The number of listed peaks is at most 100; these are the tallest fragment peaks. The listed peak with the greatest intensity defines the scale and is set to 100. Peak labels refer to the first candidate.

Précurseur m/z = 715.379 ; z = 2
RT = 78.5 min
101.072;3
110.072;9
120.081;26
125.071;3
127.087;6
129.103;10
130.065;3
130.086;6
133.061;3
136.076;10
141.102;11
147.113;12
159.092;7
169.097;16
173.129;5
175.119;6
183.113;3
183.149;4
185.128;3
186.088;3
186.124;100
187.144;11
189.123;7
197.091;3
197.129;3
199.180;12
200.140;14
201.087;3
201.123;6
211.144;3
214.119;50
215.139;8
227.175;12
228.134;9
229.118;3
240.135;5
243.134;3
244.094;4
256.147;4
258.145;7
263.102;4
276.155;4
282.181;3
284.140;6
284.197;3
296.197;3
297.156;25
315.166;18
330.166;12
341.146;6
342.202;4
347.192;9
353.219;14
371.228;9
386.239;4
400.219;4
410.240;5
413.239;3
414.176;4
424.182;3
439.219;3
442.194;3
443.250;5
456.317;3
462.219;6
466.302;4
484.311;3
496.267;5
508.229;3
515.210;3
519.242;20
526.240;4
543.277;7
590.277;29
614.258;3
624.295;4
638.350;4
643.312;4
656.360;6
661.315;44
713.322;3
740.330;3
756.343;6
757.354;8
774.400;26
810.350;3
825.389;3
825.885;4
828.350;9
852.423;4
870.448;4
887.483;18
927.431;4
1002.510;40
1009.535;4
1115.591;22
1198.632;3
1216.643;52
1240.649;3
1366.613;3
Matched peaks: y1+ +K (147.113); y2+ +E (276.155); y3+ +A (347.192); y4+ +D (462.219); y5+ +G (519.242); y6+ +A (590.277); y7+ +A (661.315); y8+ +L (774.400); y9+ +L (887.483); y10+ +D (1002.510); y11+ +L (1115.591); y12+ +T (1216.643); b2+ +NV (214.119); b3+ +T (315.166); b5+ +LD (543.277); b6+ +L (656.360); y1-H2O+ (129.103); y1-NH3+ (130.086); y2-H2O+ (258.145); y3-NH3+ (330.166); y9-NH3+ (870.448); y12-H2O+ (1198.632); b2-NH3+ (197.091); b3-H2O+ (297.156); b4-H2O+ (410.240); b6-H2O+ (638.350); a2+ (186.124); internal VT-CO (173.129); internal VT-H2O (183.113); internal LA (185.128); internal TL-CO (187.144); internal TL-H2O (197.129); internal LL-CO (199.180); internal AE (201.087); internal VT (201.123); internal TL (215.139); internal LL (227.175); internal LD (229.118); internal AGD (244.094); internal LDL (342.202); internal DLLA (413.239); internal TLDL (443.250)
Match: NVTLDLLAAGDAEK - confident
PTMs: none
Formula: C61H104N16O23
Calculated monoisotopic mass: 1428.7460 Da
Matched intensity: 66%
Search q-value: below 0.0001
Source protein: Aminopeptidase N (pepN, A0ABX6EIG8)
Order taken from the database: N1-V2

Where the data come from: The sample analysed here came from Methylocystis hydrogenophila. Sample details: strain: SC2; material: cells. The digestion used trypsin. The measurements were made on Q Exactive.